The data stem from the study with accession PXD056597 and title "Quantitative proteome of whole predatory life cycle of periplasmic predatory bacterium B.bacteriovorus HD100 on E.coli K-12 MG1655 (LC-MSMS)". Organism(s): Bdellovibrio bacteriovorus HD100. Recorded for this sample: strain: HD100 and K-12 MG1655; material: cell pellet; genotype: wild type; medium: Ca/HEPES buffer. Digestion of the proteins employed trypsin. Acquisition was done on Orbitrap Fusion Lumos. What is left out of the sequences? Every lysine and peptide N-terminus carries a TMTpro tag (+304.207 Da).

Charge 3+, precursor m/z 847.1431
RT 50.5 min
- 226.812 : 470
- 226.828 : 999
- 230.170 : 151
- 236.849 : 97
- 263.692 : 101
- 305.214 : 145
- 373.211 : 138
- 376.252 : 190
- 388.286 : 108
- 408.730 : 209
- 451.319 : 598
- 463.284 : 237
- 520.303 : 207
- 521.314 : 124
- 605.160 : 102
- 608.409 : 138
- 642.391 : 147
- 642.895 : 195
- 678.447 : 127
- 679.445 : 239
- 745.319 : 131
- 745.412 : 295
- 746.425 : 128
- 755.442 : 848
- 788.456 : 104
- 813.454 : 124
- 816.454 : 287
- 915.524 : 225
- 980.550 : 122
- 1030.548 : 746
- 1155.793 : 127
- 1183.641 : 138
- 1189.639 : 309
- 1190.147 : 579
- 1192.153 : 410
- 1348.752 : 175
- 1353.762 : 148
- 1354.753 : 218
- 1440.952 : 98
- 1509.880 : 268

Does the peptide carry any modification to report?
Negative.

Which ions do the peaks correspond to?
755.44 y8++
1030.55 b8
451.32 y1
745.41 b5
816.45 b6
1509.88 y8
463.28 b2
915.52 b7
520.30 b3
642.90 y6++ isotope
376.25 b1
642.39 y6++
305.21 tag ion
788.46 a6

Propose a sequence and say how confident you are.
ASGPQAVDPEAAEKEK, probability 0.99